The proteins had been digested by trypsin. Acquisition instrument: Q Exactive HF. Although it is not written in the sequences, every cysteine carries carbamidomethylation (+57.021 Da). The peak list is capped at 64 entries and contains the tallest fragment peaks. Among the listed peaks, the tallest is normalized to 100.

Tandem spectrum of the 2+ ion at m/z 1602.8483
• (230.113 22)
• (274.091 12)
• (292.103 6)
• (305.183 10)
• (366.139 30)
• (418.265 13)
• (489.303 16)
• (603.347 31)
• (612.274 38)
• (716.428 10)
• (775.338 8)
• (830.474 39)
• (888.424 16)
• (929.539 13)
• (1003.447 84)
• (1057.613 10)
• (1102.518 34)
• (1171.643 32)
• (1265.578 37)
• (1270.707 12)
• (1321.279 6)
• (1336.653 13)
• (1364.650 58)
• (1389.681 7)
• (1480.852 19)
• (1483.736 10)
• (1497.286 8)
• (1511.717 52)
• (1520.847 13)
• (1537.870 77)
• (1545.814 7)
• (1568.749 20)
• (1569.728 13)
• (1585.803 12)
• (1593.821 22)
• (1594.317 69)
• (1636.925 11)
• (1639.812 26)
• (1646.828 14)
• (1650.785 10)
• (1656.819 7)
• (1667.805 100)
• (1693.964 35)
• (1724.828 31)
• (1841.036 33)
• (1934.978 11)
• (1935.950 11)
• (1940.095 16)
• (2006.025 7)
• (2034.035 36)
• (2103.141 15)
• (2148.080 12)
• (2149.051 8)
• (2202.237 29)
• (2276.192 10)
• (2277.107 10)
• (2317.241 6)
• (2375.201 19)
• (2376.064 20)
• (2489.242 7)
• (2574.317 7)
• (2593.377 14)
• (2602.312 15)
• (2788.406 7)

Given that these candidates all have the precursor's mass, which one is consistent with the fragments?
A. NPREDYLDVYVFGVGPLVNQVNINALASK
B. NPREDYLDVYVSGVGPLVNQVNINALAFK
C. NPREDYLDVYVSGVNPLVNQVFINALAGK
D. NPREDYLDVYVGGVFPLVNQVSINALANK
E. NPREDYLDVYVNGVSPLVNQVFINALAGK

Best fit: A

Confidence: 0.90
Peak assignments: y3 305.183 | y4 418.265 | y5 489.303 | y6 603.347 | y7 716.428 | y8 830.474 | y9 929.539 | y10 1057.613 | y11 1171.643 | y12 1270.707 | y14 1480.852 | y15 1537.870 | y16 1636.925 | y17 1693.964 | y18 1841.036 | y19 1940.095 | y20 2103.141 | y21 2202.237 | y22 2317.241 | y24 2593.377 | y27++ 1497.286 | y28++ 1545.814 | b5 612.274 | b6 775.338 | b7 888.424 | b8 1003.447 | b9 1102.518 | b10 1265.578 | b11 1364.650 | b12 1511.717 | b13 1568.749 | b14 1667.805 | b15 1724.828 | b17 1934.978 | b18 2034.035 | b19 2148.080 | b21 2375.201 | b22 2489.242 | b23 2602.312 | y15-NH3 1520.847 | b14-NH3 1650.785 | a11 1336.653 | a14 1639.812 | p-H2O++ 1593.821 | p-NH3++ 1594.317